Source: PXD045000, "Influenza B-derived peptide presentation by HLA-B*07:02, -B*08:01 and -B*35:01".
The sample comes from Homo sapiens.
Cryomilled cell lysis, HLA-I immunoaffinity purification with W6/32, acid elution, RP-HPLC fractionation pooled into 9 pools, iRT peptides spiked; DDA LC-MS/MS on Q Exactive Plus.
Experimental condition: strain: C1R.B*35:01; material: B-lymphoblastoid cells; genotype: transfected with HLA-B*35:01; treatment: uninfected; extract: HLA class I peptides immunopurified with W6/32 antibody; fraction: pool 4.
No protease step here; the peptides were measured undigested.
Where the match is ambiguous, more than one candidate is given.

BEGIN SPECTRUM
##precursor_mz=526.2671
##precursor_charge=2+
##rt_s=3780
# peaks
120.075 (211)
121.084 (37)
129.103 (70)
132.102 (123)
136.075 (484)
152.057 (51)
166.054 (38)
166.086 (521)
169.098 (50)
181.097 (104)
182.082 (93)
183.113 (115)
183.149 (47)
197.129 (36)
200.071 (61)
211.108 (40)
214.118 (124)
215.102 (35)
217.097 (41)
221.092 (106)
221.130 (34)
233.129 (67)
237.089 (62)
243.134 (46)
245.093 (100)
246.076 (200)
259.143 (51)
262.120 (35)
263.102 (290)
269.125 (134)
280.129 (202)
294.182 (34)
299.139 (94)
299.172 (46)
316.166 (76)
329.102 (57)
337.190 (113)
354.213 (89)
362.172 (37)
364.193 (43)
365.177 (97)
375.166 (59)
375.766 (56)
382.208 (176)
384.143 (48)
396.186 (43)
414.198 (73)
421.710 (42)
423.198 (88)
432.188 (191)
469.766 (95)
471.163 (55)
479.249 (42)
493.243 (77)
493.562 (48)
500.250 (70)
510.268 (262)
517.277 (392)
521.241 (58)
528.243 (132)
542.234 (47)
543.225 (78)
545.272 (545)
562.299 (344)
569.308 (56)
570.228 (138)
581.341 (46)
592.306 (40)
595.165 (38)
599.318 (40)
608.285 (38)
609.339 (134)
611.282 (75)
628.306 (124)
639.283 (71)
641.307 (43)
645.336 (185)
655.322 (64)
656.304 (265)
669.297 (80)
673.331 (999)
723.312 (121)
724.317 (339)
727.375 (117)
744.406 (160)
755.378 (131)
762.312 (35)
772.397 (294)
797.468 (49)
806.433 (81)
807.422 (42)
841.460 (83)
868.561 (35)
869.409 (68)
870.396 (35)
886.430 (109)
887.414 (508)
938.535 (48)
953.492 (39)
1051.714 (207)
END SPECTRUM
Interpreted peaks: 136.075: imm. Y | 166.086: y(1) | 233.129: a(2) | 262.120: y(2)-H2O | 263.102: y(2)-NH3 | 269.125: int. PNG | 280.129: y(2) | 299.172: int. GLQ | 362.172: y(3)-NH3 | 375.166: b(3) | 382.208: int. PNGL | 432.188: b(4) | 510.268: int. PNGLQ | 517.277: a(5) | 528.243: b(5)-NH3 | 545.272: b(5) | 609.339: int. PNGLQV | 645.336: a(6) | 655.322: b(6)-H2O | 656.304: b(6)-NH3 | 673.331: b(6) | 744.406: a(7) | 755.378: b(7)-NH3 | 772.397: b(7) | 869.409: b(8)-NH3
Sequences that fit:
  YPNGLQVNF - 99%
Elemental formula: C49H70N12O14; Backbone bonds with an ion: 6 of 8; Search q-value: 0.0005; Protein's organism: Homo sapiens; Order taken from the database: Y1-N3